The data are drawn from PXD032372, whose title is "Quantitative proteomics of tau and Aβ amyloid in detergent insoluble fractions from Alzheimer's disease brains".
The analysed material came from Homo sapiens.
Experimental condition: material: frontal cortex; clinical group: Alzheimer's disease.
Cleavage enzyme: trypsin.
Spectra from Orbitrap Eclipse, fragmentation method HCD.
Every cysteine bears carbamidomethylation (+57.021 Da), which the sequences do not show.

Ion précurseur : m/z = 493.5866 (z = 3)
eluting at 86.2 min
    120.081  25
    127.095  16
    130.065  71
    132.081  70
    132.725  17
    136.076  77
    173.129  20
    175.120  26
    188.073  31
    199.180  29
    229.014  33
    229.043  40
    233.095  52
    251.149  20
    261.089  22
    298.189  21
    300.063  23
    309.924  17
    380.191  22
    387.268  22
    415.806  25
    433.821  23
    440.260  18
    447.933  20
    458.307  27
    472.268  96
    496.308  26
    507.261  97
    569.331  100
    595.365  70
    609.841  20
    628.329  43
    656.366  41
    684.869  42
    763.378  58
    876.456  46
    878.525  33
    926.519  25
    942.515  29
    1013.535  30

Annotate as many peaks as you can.
175.120  y1
387.268  y3
458.307  y4
595.365  y5
298.189  y5++
942.515  y8
609.841  y10++
261.089  b2
233.095  a2
136.076  imm Y

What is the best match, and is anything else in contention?
MEYLSLM[Oxidation]HAIVR
Reliability: near certain, 99%

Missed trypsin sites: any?
The peptide contains none.

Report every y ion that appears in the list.
y1, y3, y4, y5, y8 and y10.